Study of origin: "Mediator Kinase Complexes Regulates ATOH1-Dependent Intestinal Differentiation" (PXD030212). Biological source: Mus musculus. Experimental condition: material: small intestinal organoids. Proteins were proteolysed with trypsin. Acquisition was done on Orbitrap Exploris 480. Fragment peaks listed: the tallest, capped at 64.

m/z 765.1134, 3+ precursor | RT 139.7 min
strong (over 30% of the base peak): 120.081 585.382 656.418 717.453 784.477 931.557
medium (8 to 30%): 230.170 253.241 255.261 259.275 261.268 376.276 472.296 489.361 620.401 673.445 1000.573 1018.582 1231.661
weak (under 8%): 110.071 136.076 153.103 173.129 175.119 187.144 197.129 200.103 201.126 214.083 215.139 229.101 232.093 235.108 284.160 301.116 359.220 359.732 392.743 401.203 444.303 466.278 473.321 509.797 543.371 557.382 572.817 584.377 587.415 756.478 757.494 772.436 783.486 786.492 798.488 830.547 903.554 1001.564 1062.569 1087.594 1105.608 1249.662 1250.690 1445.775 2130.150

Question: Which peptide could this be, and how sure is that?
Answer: [TMT6plex]-ELLAQFSSGSLTLPMLK[TMT6plex] (very high, 99%)

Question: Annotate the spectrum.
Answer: y4 (717.453) | b5 (784.477) | b4 (656.418) | b3 (585.382) | immonium F (120.081) | b6 (931.557) | y1 (376.276) | y2 (489.361) | cleaved tag (230.170) | y3 (620.401) | b7 (1018.582) | b10-H2O (1231.661) | b2 (472.296) | b7-H2O (1000.573) | y5 (830.547) | internal LT-H2O (197.129) | b12-H2O (1445.775) | a5 (756.478) | internal PM (229.101) | internal SSG-H2O (214.083) | a6 (903.554) | internal LT (215.139) | b10 (1249.662) | internal AQ (200.103) | internal LT-CO (187.144) | b7-NH3 (1001.564) | a3 (557.382) | b8-H2O (1087.594) | b8 (1105.608) | internal FS (235.108) | internal SSG (232.093) | a2 (444.303)

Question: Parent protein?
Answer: Epiplakin (Eppk1, Q8R0W0), residues 2552 to 2568.

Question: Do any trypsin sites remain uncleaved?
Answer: None.

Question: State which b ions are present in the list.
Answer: b2, b3, b4, b5, b6, b7, b8 and b10.